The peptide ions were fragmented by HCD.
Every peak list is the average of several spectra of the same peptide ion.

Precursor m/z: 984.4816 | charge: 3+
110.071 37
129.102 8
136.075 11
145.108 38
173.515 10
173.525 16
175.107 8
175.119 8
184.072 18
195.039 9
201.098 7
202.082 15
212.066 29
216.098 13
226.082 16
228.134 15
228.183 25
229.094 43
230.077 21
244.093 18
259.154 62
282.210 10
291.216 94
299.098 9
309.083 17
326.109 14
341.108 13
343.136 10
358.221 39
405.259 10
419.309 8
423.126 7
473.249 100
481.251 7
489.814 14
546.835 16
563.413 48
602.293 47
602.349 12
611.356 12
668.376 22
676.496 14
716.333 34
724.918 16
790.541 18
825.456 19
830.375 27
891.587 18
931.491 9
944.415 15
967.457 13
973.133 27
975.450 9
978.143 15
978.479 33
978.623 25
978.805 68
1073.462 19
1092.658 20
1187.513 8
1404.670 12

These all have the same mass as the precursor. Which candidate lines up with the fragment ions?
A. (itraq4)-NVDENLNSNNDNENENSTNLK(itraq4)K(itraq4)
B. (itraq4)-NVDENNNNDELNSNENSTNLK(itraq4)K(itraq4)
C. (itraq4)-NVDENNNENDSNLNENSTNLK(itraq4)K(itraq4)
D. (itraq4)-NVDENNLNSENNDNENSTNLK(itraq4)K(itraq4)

Choose C, (itraq4)-NVDENNNENDSNLNENSTNLK(itraq4)K(itraq4). Matched b and y ion counts: 17 for A, 20 for B, 23 for C and 18 for D.

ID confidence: confident, 99%
Peak annotations: 145.108 (intact tag); 184.072 (SN-H2O internal); 201.098 (NN-CO internal); 202.082 (SN internal); 216.098 (TN internal); 226.082 (EN-H2O internal); 228.134 (NL internal); 229.094 (NN internal); 230.077 (ND internal); 244.093 (EN internal); 259.154 (b1); 282.210 (y2++); 291.216 (y1); 343.136 (NNN internal); 358.221 (b2); 473.249 (b3); 489.814 (y6++); 546.835 (y7++); 563.413 (y2); 602.293 (b4); 602.349 (y8-H2O++); 611.356 (y8++); 668.376 (y9++); 676.496 (y3); 716.333 (b5); 724.918 (y10++); 790.541 (y4); 825.456 (y12++); 830.375 (b6); 891.587 (y5); 944.415 (b7); 978.479 (parent-H2O+++); 978.623 (y6); 978.805 (parent-NH3+++); 1073.462 (b8); 1092.658 (y7); 1187.513 (b9)